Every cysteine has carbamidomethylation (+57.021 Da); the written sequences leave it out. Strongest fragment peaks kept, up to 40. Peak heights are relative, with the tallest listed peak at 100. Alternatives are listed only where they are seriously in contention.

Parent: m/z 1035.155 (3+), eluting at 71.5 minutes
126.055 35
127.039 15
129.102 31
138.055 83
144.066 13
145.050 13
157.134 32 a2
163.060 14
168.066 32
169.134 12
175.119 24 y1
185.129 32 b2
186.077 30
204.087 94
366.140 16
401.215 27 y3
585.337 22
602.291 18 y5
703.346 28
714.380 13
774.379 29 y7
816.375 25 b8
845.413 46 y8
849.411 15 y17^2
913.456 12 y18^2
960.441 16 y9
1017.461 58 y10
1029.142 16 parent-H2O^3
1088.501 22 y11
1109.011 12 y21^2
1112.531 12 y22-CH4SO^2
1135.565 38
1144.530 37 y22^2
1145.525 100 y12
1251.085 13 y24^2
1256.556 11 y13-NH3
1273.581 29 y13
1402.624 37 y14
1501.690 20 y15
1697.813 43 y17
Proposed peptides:
- IASDSENVAM[+15.9949]DEKPVVEQGAGDAATSNPER (confidence 99%)
Modified residues: oxidation on M10
Formula: C125H203N37O53S
Calculated mass: 3102.4048 Da
Matched intensity: 58%
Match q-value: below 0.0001
Order not shown by the fragments: I1-A2, S3-E6, N7-V8, M10-E12, P14-V15, A24-T25, S26-N27, P28-E29

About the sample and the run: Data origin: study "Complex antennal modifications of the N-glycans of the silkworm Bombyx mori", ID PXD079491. This one is from Bombyx mori. The study characterises the N-glycome and N-glycoproteome of the silkworm Bombyx mori larvae and pupae, including virus-susceptible and virus-resistant strains, and finds glucuronylated and phosphorylcholine-modified glycans. The deposited run is a HILIC-enriched tryptic glycopeptide sample used to identify which proteins carry these glycans. Sample conditions: extract: HILIC glycopeptide enrichment, trypsin in-solution digest. For digestion, trypsin was used. Acquired on Q Exactive HF with HCD.